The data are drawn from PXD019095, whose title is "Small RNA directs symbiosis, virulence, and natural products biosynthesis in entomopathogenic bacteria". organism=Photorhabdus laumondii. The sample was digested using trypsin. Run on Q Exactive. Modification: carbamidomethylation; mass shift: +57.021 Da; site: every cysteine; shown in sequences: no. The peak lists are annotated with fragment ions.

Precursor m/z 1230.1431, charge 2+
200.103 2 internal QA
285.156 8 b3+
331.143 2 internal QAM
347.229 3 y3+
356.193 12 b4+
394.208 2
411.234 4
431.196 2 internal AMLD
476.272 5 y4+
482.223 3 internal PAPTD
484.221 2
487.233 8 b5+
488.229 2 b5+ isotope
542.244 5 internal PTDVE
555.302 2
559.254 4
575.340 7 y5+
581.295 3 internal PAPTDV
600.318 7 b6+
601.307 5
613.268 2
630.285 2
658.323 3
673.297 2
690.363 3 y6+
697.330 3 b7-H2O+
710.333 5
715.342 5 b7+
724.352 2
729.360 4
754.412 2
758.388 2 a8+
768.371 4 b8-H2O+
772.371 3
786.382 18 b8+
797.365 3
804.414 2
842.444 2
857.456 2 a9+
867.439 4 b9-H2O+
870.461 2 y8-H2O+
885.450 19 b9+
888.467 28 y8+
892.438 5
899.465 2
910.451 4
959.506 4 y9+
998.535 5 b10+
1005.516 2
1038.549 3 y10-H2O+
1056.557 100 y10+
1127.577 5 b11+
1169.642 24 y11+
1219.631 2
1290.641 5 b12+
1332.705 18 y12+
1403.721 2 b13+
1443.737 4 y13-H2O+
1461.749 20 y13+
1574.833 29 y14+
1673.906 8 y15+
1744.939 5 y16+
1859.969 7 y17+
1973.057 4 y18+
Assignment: GVQAMLDAVIEYLPAPTDVESIK
Match confidence: 0.99
Next best: n/a
PTMs: none
Monoisotopic mass: 2458.2665 Da
Error: +2.1 ppm
Bonds covered: 17 of 22
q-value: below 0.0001
From protein: Elongation factor G (fusA, Q7N9B2)
Position in protein: 274-296
Protein's organism: Photorhabdus laumondii
Precursor neutral mass: 2458.272 Da
Order taken from the database: G1-Q3, P16-T17, S21-K23